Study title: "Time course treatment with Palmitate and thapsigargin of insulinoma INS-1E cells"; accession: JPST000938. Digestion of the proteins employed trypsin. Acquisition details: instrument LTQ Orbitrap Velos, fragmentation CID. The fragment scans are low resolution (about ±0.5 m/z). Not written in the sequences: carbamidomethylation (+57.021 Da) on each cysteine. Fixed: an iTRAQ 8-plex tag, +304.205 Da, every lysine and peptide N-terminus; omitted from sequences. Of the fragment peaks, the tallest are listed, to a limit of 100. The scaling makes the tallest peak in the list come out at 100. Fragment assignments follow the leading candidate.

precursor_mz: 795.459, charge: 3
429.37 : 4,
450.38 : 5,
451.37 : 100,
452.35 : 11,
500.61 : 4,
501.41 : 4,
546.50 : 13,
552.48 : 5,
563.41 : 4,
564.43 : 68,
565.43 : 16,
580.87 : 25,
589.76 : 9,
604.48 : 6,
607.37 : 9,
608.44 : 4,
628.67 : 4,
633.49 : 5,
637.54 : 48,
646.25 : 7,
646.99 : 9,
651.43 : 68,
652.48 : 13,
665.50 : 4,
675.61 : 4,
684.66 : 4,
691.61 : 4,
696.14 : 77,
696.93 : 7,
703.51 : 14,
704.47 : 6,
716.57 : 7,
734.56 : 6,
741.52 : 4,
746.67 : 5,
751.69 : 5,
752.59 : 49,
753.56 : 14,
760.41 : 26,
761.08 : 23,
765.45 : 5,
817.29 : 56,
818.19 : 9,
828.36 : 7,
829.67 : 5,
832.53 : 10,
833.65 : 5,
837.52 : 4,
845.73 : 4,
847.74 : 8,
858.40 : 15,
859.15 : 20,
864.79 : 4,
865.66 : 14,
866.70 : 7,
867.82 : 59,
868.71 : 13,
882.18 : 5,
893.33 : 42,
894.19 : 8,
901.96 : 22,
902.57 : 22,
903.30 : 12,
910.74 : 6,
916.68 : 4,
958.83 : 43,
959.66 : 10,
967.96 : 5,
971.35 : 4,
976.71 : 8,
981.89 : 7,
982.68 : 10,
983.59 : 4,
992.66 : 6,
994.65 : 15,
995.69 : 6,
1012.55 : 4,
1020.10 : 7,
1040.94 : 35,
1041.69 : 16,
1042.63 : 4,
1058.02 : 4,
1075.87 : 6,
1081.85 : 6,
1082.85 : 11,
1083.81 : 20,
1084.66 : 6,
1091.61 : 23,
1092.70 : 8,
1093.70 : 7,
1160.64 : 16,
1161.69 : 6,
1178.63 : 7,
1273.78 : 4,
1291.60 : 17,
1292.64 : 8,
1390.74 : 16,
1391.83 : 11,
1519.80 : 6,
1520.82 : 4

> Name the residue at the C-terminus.
Lysine, i.e. K.

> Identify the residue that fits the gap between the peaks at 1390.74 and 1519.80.
It works out to 129.06, which fits glutamate (E) (residue mass 129.04).

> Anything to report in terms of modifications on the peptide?
Negative.

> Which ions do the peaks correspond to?
y1 +K = 451.37, y2 +L = 564.43, y3 +S = 651.43, y4 +T = 752.59, y5 +L = 865.66, y6 +E = 994.65, b3 +AEV = 604.48, b4 +V = 703.51, b5 +E = 832.53, b6 +C = 992.66, b7 +V = 1091.61, b8 +S = 1178.63, b8++ = 589.76, b9 +L = 1291.60, b10 +V = 1390.74, b10++ = 696.14, b11 +E = 1519.80, b11++ = 760.41, b12++ +L = 817.29, b13++ +T = 867.82, y3-H2O = 633.49, y4-H2O = 734.56, y6-H2O = 976.71, b8-H2O = 1160.64, b8-H2O++ = 580.87, b9-H2O++ = 637.54, b13-H2O++ = 858.40, b14-H2O++ = 901.96, b15-H2O++ = 958.83, y2-H2O or b7++ = 546.50, y1 iso1 = 452.35, y2 iso1 = 565.43, y3 iso1 = 652.48, b4 iso1 = 704.47, y4 iso1 = 753.56, b5 iso1 = 833.65, y5 iso1 = 866.70, y6 iso1 = 995.69, b7 iso1 = 1092.70, b8-H2O iso1 = 1161.69, b9 iso1 = 1292.64, b10 iso1 = 1391.83, b11 iso1 = 1520.82

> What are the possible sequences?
{"AEVVECVSLVELTSLK": 0.99}

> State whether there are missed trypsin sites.
No missed sites.

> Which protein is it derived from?
Adenine phosphoribosyltransferase (Aprt, P36972, Rattus norvegicus), residues 148 to 163; the same sequence is also encoded elsewhere (other genes: 1).

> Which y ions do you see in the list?
y1, y2, y3, y4, y5 and y6.

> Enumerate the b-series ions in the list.
b3, b4, b5, b6, b7, b8, b9, b10, b11, b12 and b13.